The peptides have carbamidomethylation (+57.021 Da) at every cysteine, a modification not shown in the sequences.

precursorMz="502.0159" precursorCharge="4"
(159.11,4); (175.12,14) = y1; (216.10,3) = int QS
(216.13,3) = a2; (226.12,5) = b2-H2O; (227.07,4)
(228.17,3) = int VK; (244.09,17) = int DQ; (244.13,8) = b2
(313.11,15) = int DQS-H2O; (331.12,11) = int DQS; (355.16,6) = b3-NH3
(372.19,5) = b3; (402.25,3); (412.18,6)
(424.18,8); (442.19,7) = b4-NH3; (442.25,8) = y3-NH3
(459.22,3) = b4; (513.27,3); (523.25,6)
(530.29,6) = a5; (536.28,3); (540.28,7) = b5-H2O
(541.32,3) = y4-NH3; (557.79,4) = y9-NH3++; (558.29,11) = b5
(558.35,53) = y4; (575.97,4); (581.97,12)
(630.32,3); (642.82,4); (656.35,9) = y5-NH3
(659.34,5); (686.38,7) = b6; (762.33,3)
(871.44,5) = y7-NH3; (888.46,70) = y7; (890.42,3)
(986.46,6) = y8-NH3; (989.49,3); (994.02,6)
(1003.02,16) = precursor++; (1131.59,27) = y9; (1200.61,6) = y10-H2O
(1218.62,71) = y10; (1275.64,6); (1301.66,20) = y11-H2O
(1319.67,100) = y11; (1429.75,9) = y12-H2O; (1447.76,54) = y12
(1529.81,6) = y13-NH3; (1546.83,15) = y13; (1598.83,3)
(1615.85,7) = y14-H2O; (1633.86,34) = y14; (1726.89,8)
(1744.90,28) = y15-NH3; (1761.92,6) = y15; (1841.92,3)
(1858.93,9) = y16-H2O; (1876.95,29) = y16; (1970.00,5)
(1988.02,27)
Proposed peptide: KDQSVKTSKDSQDVQRR
Match confidence: 99%
Mods: none
Chemical formula: C80H141N29O31
Precursor mass error: -0.2 ppm
Intensity explained: 85%
Backbone bonds with an ion: 11 of 16
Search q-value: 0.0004
Protein match: 26S rRNA (cytosine-C(5))-methyltransferase nsun-1 (nsun-1, Q9TYV5)
Location: 393-409
Observed mass: 2004.034 Da
Residues whose order the peaks leave open: K9-D10, S11-D13, V14-R16

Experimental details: The origin of the sample is Caenorhabditis elegans. Recorded for this sample: strain: syp-4::ha(ie29); gfp::cosa-1(meIs8); genotype: HA-tagged SYP-4, GFP-tagged COSA-1; material: meiotic nuclei from germline; time: young adult (48 hours after L1); medium: peptone-enriched nematode growth medium with E. coli OP50; treatment: bait: anti-HA antibody (SYP-4::HA); extract: anti-HA immunoprecipitation, in-gel digestion. Protease for the digest: chymotrypsin.